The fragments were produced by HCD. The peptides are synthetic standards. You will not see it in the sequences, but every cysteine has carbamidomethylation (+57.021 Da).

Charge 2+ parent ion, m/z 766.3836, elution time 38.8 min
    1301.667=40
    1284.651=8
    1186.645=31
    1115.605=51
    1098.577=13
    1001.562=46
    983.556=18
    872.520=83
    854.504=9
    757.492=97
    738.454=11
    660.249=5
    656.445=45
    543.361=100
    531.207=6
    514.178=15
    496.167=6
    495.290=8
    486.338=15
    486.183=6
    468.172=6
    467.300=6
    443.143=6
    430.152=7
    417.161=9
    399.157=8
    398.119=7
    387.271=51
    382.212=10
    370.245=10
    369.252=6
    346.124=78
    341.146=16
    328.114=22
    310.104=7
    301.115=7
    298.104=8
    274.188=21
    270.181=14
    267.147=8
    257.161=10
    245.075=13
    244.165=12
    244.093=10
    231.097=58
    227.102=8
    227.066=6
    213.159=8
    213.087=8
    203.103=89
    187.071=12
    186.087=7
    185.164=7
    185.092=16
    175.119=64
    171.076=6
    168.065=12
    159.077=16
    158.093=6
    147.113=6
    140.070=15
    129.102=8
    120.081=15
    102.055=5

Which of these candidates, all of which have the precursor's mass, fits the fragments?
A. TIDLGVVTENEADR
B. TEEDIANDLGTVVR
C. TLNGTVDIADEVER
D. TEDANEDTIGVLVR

The answer is D, TEDANEDTIGVLVR.

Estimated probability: 0.99
Fragment annotation: y1 175.119; y2 274.188; y3 387.271; y4 486.338; y5 543.361; y6 656.445; y7 757.492; y8 872.520; y9 1001.562; y10 1115.605; y11 1186.645; y12 1301.667; b2 231.097; b3 346.124; b4 417.161; b5 531.207; b6 660.249; y1-NH3 158.093; y2-NH3 257.161; y3-NH3 370.245; y8-H2O 854.504; y9-H2O 983.556; y10-NH3 1098.577; y12-NH3 1284.651; b2-H2O 213.087; b3-H2O 328.114; b5-NH3 514.178; a2 203.103; int(DA-CO) 159.077; int(VL-CO) 185.164; int(AN) 186.087; int(DA) 187.071; int(VL) 213.159; int(ED-H2O) 227.066; int(NE) 244.093; int(ED) 245.075; int(IGV) 270.181; int(DAN) 301.115; int(GVLV) 369.252; Imm-E 102.055